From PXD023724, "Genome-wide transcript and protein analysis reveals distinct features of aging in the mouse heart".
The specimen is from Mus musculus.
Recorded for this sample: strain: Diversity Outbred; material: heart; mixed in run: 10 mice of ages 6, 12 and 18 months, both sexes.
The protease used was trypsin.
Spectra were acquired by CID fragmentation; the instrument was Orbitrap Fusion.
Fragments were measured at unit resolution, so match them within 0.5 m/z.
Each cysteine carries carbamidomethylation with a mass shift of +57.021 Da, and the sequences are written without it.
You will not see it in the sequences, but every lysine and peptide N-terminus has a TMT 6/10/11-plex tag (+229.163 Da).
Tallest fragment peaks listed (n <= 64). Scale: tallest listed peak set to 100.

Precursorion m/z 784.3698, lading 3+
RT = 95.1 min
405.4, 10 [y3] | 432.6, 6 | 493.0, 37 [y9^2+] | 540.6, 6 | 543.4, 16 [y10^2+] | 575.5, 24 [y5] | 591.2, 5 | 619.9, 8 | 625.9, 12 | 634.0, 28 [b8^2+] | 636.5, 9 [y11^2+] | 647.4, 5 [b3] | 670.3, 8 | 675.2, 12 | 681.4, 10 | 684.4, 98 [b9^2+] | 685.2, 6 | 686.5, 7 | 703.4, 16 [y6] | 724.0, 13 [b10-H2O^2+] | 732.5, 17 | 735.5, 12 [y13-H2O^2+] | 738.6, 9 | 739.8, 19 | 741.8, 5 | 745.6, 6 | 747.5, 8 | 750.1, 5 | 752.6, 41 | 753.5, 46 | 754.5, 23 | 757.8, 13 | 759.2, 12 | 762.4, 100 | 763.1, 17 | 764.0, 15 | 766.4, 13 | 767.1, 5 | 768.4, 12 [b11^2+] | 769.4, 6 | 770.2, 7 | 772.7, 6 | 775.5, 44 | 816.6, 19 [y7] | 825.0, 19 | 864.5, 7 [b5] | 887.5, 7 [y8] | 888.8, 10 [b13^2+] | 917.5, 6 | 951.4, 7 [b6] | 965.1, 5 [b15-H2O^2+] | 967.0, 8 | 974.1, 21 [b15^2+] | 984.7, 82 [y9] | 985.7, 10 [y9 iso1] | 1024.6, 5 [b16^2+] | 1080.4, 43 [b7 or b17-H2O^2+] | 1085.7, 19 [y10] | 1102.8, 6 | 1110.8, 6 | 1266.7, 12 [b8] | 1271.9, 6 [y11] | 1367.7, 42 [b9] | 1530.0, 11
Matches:
1. CQEGCSEWTPALQGLTER: 99%
PTMs: only the fixed ones
Theoretical neutral mass: 2350.0885 Da
Precursor error: -0.4 ppm
Bonds covered: 12 of 17